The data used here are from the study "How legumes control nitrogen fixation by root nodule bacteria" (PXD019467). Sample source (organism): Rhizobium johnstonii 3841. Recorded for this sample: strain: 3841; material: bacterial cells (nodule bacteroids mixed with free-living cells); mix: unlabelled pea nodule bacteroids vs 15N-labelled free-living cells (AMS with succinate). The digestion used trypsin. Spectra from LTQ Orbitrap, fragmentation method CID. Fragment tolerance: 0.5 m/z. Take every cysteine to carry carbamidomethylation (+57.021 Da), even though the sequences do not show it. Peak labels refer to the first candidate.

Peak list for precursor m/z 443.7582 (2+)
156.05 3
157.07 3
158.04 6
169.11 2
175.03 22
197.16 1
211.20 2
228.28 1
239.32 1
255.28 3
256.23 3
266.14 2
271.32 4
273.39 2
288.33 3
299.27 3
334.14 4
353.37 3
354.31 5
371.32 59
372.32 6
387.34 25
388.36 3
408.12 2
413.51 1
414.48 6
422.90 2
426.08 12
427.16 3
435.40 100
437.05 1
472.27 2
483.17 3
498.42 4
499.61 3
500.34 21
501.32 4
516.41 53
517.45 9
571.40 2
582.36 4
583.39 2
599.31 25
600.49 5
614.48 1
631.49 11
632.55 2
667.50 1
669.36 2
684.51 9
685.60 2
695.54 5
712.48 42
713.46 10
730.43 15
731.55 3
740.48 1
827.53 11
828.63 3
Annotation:
175.03 y1
288.33 y2
387.34 y3
516.41 y4
631.49 y5
730.43 y6
256.23 b2
371.32 b3
500.34 b4
599.31 b5
712.48 b6
271.32 y2-NH3
498.42 y4-H2O
353.37 b3-H2O
354.31 b3-NH3
582.36 b5-NH3
695.54 b6-NH3
684.51 a6
372.32 b3+i
388.36 y3+i
501.32 b4+i
517.45 y4+i
583.39 b5-NH3+i
600.49 b5+i
632.55 y5+i
731.55 y6+i
Proposed sequence: RVDEVLR, probability 99%
PTMs: none
Formula: C37H67N13O12
Precursor error: -1.5 ppm
Intensity explained: 63%
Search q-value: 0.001
Taxon: Rhizobium johnstonii
Precursor neutral mass: 885.502 Da